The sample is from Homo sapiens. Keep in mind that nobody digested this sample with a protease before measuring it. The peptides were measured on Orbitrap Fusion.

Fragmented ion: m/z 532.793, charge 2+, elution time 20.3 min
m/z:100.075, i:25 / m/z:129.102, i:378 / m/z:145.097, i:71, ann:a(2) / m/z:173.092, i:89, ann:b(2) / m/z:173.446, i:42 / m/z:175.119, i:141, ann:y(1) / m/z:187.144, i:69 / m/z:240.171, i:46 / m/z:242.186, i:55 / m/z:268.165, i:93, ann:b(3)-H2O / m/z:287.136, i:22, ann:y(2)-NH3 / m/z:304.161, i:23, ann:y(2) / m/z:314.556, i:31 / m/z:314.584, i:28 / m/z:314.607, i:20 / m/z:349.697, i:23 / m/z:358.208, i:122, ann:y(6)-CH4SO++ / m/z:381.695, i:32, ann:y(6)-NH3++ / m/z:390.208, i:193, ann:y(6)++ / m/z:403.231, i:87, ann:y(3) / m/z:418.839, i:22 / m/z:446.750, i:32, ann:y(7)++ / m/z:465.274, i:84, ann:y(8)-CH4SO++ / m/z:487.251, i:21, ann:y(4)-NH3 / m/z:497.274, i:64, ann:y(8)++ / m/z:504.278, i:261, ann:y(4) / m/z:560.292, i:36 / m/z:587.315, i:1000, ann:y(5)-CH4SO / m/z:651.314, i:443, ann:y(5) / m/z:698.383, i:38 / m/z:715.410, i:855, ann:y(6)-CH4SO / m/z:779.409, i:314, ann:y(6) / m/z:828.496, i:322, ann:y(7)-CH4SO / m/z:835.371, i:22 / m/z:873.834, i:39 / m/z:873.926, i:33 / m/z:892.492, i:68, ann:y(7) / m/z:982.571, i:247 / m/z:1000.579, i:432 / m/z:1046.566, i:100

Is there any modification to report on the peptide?
Yes, it is modified: oxidation on M5.

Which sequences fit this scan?
ATIKM(+15.99)TVER
Certainty: 0.99

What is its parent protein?
Signal transducer and activator of transcription 6 (STAT6, P42226), residues 644 to 652.

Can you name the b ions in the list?
b2.

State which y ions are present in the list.
y1, y2, y3, y4, y5, y6, y7 and y8.